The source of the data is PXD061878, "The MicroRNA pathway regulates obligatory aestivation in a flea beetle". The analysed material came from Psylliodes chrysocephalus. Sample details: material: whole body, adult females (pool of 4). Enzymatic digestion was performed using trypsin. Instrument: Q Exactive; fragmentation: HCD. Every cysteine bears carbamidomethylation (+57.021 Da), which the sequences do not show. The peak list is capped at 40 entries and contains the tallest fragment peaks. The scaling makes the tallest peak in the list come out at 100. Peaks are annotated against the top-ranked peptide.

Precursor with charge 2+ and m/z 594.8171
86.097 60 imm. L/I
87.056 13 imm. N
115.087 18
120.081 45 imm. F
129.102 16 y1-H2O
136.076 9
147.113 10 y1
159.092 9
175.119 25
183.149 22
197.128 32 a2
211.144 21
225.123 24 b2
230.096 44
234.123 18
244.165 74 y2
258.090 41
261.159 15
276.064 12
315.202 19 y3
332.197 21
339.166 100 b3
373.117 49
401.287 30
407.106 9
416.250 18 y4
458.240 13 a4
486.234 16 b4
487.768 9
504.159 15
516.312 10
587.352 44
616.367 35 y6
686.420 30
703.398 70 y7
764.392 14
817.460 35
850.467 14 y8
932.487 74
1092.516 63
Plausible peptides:
1. (pyro)-QLNFSSITAPK [firm]
Chemical formula: C54H85N13O17
Calculated mass: 1187.6186 Da
Backbone bonds with an ion: 8 of 10
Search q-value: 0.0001
From protein: Staphylococcal nuclease domain-containing protein 1 (PSYICH_LOCUS7864, A0A9P0CYG5)
Location: 39-49
Order taken from the database: Q1-L2, S6-I7